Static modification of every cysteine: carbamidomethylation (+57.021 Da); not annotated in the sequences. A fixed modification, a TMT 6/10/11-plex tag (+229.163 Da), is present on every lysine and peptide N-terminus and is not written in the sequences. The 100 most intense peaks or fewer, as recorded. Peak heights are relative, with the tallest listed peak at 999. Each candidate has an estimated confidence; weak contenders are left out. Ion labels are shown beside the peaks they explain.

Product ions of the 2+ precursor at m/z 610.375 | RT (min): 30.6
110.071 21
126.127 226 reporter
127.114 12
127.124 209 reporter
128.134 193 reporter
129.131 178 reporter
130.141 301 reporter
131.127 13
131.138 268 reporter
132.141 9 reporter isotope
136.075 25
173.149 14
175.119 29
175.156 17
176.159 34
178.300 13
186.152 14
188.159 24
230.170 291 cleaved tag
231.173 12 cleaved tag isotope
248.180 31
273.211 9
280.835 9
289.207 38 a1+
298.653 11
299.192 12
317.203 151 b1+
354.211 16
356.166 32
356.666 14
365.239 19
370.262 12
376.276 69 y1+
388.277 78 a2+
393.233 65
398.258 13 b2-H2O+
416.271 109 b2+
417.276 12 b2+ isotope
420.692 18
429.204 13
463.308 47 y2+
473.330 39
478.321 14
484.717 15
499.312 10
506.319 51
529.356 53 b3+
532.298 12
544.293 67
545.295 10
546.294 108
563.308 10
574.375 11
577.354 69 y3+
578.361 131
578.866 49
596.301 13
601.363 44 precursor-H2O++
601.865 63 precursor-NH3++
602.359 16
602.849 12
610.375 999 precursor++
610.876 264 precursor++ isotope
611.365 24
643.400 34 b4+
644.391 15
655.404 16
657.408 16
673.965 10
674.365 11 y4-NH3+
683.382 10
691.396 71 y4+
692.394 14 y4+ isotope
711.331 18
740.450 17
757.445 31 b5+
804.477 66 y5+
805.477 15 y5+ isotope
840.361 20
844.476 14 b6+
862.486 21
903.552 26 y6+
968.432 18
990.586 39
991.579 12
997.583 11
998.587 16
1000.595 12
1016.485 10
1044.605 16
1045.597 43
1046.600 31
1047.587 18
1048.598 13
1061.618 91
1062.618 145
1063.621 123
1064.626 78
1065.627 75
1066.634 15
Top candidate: SVLNNSK (prob. 0.99)
Elemental formula: C47[13C]8H96N12[15N]2O16; Calculated mass: 1218.7338 Da; Measured neutral mass: 1218.735 Da; Order not shown by the fragments: none

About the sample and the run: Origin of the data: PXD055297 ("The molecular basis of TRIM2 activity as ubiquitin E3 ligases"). Organisms in this study: Homo sapiens and Mus musculus. Experimental condition: method: TMT isobaric labelling, high pH reversed-phase fractionation, nanoLC-MS/MS DDA; fraction: fraction 3. Digestion of the proteins employed trypsin. Spectra were acquired by HCD fragmentation.